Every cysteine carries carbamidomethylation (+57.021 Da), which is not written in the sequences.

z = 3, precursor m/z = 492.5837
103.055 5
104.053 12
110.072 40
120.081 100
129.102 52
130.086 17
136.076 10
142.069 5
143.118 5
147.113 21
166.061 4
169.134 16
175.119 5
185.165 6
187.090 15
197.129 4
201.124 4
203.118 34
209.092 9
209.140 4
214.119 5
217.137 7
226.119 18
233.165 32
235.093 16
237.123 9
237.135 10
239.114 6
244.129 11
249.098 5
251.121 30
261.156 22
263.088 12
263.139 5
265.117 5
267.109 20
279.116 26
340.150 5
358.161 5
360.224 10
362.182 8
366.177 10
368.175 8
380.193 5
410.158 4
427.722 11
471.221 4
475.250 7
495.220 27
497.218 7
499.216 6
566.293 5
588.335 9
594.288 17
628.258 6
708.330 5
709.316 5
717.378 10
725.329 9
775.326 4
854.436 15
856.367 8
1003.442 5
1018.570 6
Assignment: IFMMVHELDVNK (99%)
Modified residues: none | Formula: C66H106N16O18S2 | Error: -1.3 ppm | Bond coverage: 7 of 11 | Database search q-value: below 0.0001 | Order not shown by the fragments: I1-F2, M3-V5, V10-N11
Fragment ions:
  147.113 y1+
  360.224 y3+
  475.250 y4+
  588.335 y5+
  717.378 y6+
  854.436 y7+
  427.722 y7++
  261.156 b2+
  129.102 y1-H2O+
  130.086 y1-NH3+
  244.129 y2-NH3+
  233.165 a2+
  340.150 int(ELD-H2O)
  358.161 int(ELD)
  362.182 int(HEL-H2O)
  366.177 int(VHE)
  368.175 int(MVH)
  380.193 int(HEL)
  410.158 int(FMM)
  495.220 int(HELD)
  497.218 int(MVHE)
  499.216 int(MMVH)
  104.053 Imm-M
  110.072 Imm-H
  120.081 Imm-F

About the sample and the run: The sample was obtained from Staphylococcus aureus. Sample details: strain: SA191REV (sequence type 239); material: cells; medium: LB. Proteins were proteolysed with trypsin. For these measurements the instrument was Q Exactive HF.